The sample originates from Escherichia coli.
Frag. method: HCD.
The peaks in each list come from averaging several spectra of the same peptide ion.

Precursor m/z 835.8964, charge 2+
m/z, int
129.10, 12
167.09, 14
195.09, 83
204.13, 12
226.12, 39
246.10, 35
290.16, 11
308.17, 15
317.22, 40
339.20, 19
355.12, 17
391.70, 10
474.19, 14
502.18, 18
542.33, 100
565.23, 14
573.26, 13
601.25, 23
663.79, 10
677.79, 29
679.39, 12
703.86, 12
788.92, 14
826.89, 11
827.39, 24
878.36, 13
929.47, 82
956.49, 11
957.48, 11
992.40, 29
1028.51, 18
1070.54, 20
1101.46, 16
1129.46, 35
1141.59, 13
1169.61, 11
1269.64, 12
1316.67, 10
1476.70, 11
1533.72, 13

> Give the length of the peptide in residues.
14 residues long.

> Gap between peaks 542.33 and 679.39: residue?
Spacing 137.06 -> histidine (H), residue mass 137.06.

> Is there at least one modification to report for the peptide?
Yes. The peptide carries the following: carbamidomethylation on C3.

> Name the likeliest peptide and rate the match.
1. HGC(cam)FVNYNHPQLGK [99%]

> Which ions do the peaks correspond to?
204.13: y2, 317.22: y3, 542.33: y5, 679.39: y6, 956.49: y8, 1070.54: y9, 1169.61: y10, 1316.67: y11, 1476.70: y12, 1533.72: y13, 195.09: b2, 355.12: b3, 502.18: b4, 601.25: b5, 878.36: b7, 992.40: b8, 1129.46: b9, 565.23: b9 2+, 677.79: b11 2+, 129.10: y1-H2O, 167.09: a2, 474.19: a4, 573.26: a5, 1101.46: a9, 826.89: parent-H2O 2+, 827.39: parent-NH3 2+, 226.12: PQ internal, 339.20: PQL internal, 957.48: y8 13C

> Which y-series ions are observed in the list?
y2, y3, y5, y6, y8, y9, y10, y11, y12 and y13.